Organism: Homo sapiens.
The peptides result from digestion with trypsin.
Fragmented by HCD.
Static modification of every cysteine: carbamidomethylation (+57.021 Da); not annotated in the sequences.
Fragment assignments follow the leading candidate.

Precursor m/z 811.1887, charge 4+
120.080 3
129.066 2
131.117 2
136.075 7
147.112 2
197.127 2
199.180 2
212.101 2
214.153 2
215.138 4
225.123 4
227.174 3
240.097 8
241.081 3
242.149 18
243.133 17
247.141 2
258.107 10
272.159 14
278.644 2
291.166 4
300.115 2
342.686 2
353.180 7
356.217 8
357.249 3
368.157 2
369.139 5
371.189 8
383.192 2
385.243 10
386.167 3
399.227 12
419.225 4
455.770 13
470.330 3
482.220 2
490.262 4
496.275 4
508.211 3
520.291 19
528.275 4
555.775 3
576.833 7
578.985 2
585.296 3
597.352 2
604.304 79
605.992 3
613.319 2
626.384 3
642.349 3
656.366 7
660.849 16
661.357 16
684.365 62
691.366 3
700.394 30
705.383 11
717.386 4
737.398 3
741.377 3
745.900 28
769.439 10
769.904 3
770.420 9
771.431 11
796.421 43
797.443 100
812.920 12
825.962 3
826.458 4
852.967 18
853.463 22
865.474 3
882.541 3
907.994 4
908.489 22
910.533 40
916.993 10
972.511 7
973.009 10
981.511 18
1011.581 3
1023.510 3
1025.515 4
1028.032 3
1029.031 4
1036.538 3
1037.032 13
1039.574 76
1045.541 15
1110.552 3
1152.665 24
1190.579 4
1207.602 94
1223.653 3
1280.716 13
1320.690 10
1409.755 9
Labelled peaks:
y1: 147.11
internal LT-H2O: 197.13
internal IL-CO: 199.18
internal LQ-CO: 214.15
internal LT: 215.14
internal EL-H2O: 225.12
internal IL: 227.17
internal QE-H2O: 240.10
internal LQ: 242.15
internal EL: 243.13
internal QE: 258.11
internal LTG: 272.16
y3: 291.17
internal PSD: 300.12
b6^2+: 342.69
internal ELQ-H2O: 353.18
internal ILE: 356.22
internal QEQ-H2O: 368.16
internal ELQ: 371.19
internal LTGL: 385.24
internal QEQ: 386.17
b3: 399.23
y4: 419.23
b8^2+: 455.77
y5: 490.26
internal PSDHA: 508.21
b9^2+: 520.29
b4: 528.28
y11^2+: 555.78
b10^2+: 576.83
b5: 585.30
y12^2+: 604.30
a6: 656.37
y13^2+: 660.85
y13^2+ isotope: 661.36
b6: 684.37
y7: 700.39
b12^2+: 705.38
y14^2+: 717.39
y15^2+: 745.90
y8: 771.43
y16^2+: 796.42
b7: 797.44
b14^2+: 825.96
b14^2+ isotope: 826.46
y17^2+: 852.97
y24^3+: 853.46
a8: 882.54
y18-H2O^2+: 907.99
y9: 908.49
b8: 910.53
y18^2+: 916.99
y19-H2O^2+: 972.51
y19-NH3^2+: 973.01
y19^2+: 981.51
a9: 1011.58
y10: 1023.51
y20-H2O^2+: 1036.54
y20-NH3^2+: 1037.03
b9: 1039.57
y20^2+: 1045.54
y11: 1110.55
b10: 1152.67
y12-NH3: 1190.58
y12: 1207.60
b11: 1280.72
y13: 1320.69
b12: 1409.76
Peptide matches:
  RELEGVILELQEQLTGLIPSDHAPLAQGSK	0.99
Modifications: none
Calculated mass: 3240.7354 Da
Intensity explained: 90%
Protein: RUN domain-containing protein 3A (RUNDC3A, Q59EK9)
Residues: 305-334
Neutral mass: 3240.726 Da
Residues the ladder does not order: R1-L3, P24-L25, G28-S29